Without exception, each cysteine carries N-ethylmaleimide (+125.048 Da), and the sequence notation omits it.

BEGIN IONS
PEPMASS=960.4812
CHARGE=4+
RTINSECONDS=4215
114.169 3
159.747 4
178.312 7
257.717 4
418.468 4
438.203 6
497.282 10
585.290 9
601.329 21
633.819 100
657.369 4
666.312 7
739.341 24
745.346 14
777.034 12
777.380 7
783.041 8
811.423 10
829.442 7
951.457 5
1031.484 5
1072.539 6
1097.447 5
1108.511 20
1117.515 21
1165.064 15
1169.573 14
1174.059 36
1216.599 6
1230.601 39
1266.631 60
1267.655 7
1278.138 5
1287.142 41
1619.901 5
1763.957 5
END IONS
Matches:
1. LVMHYVSEHVENAGVHSGDATLILPPQDLDPETVR - high
Mods: none; Molecular formula: C168H264N46O55S; Precursor error: -1.0 ppm; Matched intensity: 74%; Backbone bonds with an ion: 7 of 34; Neutral mass: 3837.896 Da; Stretches of unproven order: L1-T21, P26-D28, L29-D30, P31-R35
Matched peaks: 633.819 y_11^2 | 1266.631 y_11 | 1287.142 b_24^2 | 1230.601 b_23^2 | 1174.059 b_22^2 | 601.329 y_5 | 1117.515 b_21^2 | 1108.511 b_21-H2O^2 | 1169.573 y_10 | 745.346 b_21^3 | 811.423 y_7-H2O | 585.290 y_10^2 | 783.041 b_22^3 | 666.312 internal PPQDLD | 829.442 y_7 | 1278.138 b_24-H2O^2

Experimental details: Species in the dataset: Yarrowia lipolytica and Rhodotorula toruloides. Cleavage enzyme: trypsin. Tandem mass spectra were obtained by HCD.